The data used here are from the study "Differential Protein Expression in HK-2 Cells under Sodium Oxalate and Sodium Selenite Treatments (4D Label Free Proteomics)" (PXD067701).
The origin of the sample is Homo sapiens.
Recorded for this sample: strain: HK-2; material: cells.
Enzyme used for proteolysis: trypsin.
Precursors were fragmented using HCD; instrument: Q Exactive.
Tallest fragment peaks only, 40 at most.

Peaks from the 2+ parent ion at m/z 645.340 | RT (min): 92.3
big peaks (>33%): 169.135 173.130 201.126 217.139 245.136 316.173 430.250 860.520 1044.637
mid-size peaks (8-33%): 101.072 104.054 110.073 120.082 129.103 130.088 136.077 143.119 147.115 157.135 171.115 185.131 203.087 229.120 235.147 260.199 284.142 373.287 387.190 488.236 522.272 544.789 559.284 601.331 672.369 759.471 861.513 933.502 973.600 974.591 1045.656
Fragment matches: none
Top hit: unidentified
Neutral mass: 1288.665 Da